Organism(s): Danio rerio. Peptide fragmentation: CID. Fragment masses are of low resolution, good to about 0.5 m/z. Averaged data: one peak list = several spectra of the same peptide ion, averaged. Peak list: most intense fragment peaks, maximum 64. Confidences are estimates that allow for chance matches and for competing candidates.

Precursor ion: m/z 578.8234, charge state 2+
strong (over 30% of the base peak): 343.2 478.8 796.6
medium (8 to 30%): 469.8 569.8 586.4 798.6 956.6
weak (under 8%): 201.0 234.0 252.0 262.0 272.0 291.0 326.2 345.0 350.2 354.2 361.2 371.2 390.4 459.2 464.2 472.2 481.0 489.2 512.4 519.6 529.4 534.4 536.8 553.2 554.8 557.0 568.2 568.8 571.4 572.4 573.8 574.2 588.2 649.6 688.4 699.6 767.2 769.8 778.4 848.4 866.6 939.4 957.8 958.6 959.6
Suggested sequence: VTC(cam)PIPVVSGK
Chance of being right: 99%
Could also be: none
Monoisotopic mass: 1155.6322 Da | Share of listed intensity explained: 78% | Residues whose order the peaks leave open: P6-V7, S9-K11
Fragment ions: 343.2 -> b3-18; 361.2 -> b3; 390.4 -> y4; 469.8 -> y9-18^2+; 478.8 -> y9^2+; 529.4 -> y10^2+; 569.8 -> parent-18^2+; 571.4 -> b5; 586.4 -> y6; 699.6 -> y7; 796.6 -> y8; 866.6 -> b8; 956.6 -> y9